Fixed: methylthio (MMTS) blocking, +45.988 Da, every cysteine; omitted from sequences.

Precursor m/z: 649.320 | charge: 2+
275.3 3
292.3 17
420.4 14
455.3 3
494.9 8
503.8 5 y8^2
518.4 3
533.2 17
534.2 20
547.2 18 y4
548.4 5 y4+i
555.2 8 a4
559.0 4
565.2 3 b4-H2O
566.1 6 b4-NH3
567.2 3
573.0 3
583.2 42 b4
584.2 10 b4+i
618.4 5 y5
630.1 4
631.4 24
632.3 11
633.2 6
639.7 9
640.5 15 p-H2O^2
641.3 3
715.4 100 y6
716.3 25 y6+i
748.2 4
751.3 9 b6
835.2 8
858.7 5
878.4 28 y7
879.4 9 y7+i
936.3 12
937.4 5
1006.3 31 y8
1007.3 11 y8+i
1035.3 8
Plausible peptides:
* YQQYPAPQFR, 99%
Modified residues: none; Chemical formula: C61H84N16O16; Matched intensity: 63%; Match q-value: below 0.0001; Source protein: Uncharacterized protein (BEMITA_LOCUS10395, A0A9P0G2P0); Residues: 154-163; Organism: Bemisia tabaci; Neutral mass: 1296.625 Da; Stretches of unproven order: Y1-Q2, P7-R10

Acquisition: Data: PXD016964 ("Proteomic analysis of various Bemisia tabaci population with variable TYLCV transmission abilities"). Biological source: Bemisia tabaci. Sample details: material: whole adult insects; medium: cotton seedlings. The sample was digested using trypsin. Measurements were performed with LTQ Orbitrap Velos as the instrument. The fragment scans are low resolution (about ±0.5 m/z).